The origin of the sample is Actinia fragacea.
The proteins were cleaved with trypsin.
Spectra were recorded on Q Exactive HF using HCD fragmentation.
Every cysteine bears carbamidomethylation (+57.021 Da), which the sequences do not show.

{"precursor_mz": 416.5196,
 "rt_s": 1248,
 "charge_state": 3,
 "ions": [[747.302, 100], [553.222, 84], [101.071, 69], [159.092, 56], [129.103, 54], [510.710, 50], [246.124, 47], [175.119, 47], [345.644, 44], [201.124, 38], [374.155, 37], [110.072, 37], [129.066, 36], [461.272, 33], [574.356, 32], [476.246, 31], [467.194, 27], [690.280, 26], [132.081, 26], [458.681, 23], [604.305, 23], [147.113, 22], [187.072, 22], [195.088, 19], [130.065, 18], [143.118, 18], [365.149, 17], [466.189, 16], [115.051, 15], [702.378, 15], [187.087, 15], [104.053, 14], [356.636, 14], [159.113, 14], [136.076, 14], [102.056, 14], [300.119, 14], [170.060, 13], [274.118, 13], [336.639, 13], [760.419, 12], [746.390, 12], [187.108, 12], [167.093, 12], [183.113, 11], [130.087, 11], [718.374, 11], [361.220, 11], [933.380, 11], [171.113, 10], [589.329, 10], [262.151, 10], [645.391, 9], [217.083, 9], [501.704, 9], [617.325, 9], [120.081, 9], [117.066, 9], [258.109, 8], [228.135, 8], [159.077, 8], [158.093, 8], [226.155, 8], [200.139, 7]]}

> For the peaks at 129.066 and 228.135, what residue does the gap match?
The observed gap, 99.069, agrees with the residue mass of valine (V), 99.068.

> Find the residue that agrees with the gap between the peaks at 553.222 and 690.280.
The gap is 137.058, which matches histidine (H), residue mass 137.059.

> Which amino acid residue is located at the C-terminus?
Arginine (R).

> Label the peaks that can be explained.
747.302 -> y6, 553.222 -> y4, 101.071 -> a2, 159.092 -> Imm-W, 510.710 -> y8^2, 246.124 -> int SW-CO, 175.119 -> y1, 345.644 -> y5^2, 374.155 -> y6^2, 110.072 -> Imm-H, 129.066 -> b2, 467.194 -> y7^2, 690.280 -> y5, 458.681 -> y7-NH3^2, 195.088 -> int GH, 143.118 -> int AV-CO, 365.149 -> y6-H2O^2, 466.189 -> y3, 104.053 -> Imm-M, 159.113 -> int VS-CO, 274.118 -> int SW, 336.639 -> y5-H2O^2, 187.108 -> int VS, 167.093 -> int GH-CO, 933.380 -> y7, 171.113 -> int AV, 501.704 -> y8-H2O^2, 228.135 -> b3, 158.093 -> y1-NH3, 200.139 -> a3

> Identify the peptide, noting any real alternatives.
GAVSWGHSMCR (very strong)